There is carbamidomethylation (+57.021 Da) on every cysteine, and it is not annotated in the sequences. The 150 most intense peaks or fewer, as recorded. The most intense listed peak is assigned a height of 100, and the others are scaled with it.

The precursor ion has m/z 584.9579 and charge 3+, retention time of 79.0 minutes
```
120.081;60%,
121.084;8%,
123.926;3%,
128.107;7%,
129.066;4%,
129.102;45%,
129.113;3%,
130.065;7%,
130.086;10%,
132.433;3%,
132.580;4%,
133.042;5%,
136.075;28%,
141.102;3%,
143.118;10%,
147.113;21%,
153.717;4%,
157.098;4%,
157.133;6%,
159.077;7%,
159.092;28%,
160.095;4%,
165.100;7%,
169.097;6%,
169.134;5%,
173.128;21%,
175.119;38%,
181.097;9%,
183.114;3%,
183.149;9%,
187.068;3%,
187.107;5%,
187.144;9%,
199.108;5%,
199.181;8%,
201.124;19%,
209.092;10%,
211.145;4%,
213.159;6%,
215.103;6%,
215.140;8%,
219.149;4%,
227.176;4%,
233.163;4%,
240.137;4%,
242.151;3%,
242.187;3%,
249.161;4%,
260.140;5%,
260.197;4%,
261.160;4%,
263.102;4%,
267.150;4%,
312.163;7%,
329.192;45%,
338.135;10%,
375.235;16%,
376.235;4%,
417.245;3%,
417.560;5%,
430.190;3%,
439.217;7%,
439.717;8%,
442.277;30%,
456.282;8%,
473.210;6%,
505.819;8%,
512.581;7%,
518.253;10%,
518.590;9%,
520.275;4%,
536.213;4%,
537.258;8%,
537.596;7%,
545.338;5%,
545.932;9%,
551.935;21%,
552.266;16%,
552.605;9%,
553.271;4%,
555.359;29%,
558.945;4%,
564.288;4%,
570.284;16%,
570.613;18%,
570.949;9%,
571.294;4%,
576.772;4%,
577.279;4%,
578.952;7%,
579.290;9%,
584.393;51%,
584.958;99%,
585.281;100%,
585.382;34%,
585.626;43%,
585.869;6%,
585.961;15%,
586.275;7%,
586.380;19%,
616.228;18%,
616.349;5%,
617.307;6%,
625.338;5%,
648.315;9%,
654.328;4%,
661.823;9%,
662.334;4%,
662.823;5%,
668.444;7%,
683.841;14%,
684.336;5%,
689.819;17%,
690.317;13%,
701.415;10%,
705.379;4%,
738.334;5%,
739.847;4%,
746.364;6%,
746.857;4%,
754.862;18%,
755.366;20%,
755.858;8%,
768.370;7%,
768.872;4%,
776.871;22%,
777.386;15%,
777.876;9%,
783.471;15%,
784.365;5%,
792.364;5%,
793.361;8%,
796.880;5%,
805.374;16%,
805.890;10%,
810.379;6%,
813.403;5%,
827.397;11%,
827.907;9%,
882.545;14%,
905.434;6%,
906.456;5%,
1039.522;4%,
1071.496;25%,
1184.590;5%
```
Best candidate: not identified
Neutral mass: 1751.852 Da

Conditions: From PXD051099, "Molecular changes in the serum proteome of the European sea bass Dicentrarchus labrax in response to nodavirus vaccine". The specimen is from Dicentrarchus labrax. Recorded for this sample: material: blood serum. Protein cleavage by trypsin. Instrument | Orbitrap Exploris 480.